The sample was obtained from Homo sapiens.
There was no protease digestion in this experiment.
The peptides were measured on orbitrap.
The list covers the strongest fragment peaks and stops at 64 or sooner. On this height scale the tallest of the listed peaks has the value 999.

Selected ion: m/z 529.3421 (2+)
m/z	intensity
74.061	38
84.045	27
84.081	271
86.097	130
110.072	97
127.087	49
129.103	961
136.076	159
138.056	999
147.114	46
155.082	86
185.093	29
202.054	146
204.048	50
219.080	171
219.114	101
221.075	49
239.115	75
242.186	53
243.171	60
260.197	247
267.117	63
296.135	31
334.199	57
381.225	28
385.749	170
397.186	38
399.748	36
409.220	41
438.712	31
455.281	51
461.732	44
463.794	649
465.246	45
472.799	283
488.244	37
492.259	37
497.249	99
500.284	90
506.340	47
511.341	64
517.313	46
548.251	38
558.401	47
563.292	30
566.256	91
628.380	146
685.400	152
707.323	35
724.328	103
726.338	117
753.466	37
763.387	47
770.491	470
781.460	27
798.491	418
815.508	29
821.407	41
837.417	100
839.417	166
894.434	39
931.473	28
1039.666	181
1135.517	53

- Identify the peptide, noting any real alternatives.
  RITEKGLKL, very strong, 99%

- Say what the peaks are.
  imm(T) 74.061; imm(E-H2O) 84.045; imm(K-NH3) 84.081; imm(L/I) 86.097; y2-H2O 242.186; y2-NH3 243.171; y2 260.197; b6-H2O^2 334.199; y7-H2O^2 385.749; b7^2 399.748; b8-NH3^2 455.281; b8^2 463.794; b4 500.284; y5 558.401; b5 628.380; b6 685.400; a7 770.491; b7-NH3 781.460; b7 798.491

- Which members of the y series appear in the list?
  y2 and y5.

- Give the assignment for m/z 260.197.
  Peak at m/z 260.197, assigned y2: the last 2 residues (KL), charge 1+.

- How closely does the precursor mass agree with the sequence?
  Calculation gives m/z 529.3400, hence an error of +3.9 ppm.